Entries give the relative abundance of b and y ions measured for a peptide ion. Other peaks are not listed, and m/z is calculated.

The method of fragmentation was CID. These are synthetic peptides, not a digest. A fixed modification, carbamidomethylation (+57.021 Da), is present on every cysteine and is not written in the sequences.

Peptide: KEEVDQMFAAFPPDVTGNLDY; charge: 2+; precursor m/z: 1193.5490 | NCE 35
* 387.187=1 b3
* 410.192=1 y3
* 486.256=1 b4
* 524.235=1 y4
* 575.266=1 b10^2
* 581.257=1 y5
* 601.283=1 b5
* 682.304=1 y6
* 697.326=1 b12^2
* 729.341=1 b6
* 781.373=1 y7
* 803.366=1 b14^2
* 860.382=2 b7
* 896.400=1 y8
* 903.424=1 b16^2
* 988.957=1 b18^2
* 993.452=2 y9
* 1007.450=5 b8
* 1045.499=2 b19^2
* 1078.487=6 b9
* 1090.505=100 y10
* 1103.012=4 b20^2
* 1149.525=19 b10
* 1237.573=16 y11
* 1296.593=82 b11
* 1308.611=4 y12
* 1379.648=3 y13
* 1393.646=2 b12
* 1490.698=1 b13
* 1526.716=2 y14
* 1605.725=1 b14
* 1657.757=1 y15
* 1704.794=2 b15
* 1785.815=1 y16
* 1805.841=1 b16
* 1862.863=1 b17
* 1900.842=1 y17
* 1976.906=1 b18
* 1999.911=1 y18

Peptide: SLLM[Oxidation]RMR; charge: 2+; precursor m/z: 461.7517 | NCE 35
* 175.119=87 y1
* 201.123=100 b2
* 306.159=47 y2
* 309.176=3 b5^2
* 314.207=40 b3
* 361.694=56 y5^2
* 418.236=24 y6^2
* 609.296=16 y4
* 617.344=43 b5
* 722.380=21 y5
* 748.384=87 b6
* 835.464=1 y6

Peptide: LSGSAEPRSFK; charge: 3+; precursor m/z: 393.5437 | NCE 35
* 147.113=1 y1
* 201.123=10 b2
* 258.145=1 b3
* 269.161=1 y4^2
* 294.181=1 y2
* 317.687=13 y5^2
* 345.177=1 b4
* 382.208=3 y6^2
* 416.214=1 b5
* 417.727=2 y7^2
* 461.243=3 y8^2
* 489.754=100 y9^2
* 516.759=1 b10^2
* 533.270=39 y10^2
* 537.314=1 y4
* 545.257=1 b6
* 634.367=1 y5
* 763.410=1 y6
* 834.447=1 y7
* 885.442=1 b9
* 921.479=1 y8

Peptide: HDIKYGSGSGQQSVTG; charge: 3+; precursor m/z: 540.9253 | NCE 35
* 177.087=10 y2
* 247.640=1 b4^2
* 253.093=1 b2
* 276.155=1 y3
* 329.171=1 b5^2
* 357.682=1 b6^2
* 363.187=1 y4
* 366.177=1 b3
* 401.198=1 b7^2
* 473.225=5 b9^2
* 491.246=2 y5
* 494.272=3 b4
* 565.765=2 b11^2
* 619.305=1 y6
* 628.299=1 y13^2
* 629.794=4 b12^2
* 657.336=1 b5
* 673.310=6 b13^2
* 676.326=1 y7
* 714.357=7 b6
* 722.844=100 b14^2
* 742.355=1 y15^2
* 763.358=1 y8
* 773.368=2 b15^2
* 801.389=1 b7
* 820.380=1 y9
* 858.410=1 b8
* 907.412=1 y10
* 945.442=1 b9
* 964.433=1 y11
* 1127.496=1 y12
* 1130.522=1 b11

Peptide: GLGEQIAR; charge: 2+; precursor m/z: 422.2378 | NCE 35
* 171.113=23 b2
* 175.119=8 y1
* 228.134=4 b3
* 244.153=2 y4^2
* 246.156=17 y2
* 308.674=1 y5^2
* 337.185=16 y6^2
* 357.177=11 b4
* 359.240=15 y3
* 393.727=5 y7^2
* 485.235=6 b5
* 487.299=30 y4
* 598.320=10 b6
* 616.341=8 y5
* 669.357=7 b7
* 673.363=100 y6
* 786.447=1 y7

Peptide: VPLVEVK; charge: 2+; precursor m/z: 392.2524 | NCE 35
* 147.113=7 y1
* 197.128=6 b2
* 246.181=20 y2
* 294.192=2 y5^2
* 310.213=2 b3
* 342.718=100 y6^2
* 375.224=2 y3
* 409.281=1 b4
* 474.292=5 y4
* 538.324=19 b5
* 587.376=21 y5
* 637.392=14 b6
* 684.429=18 y6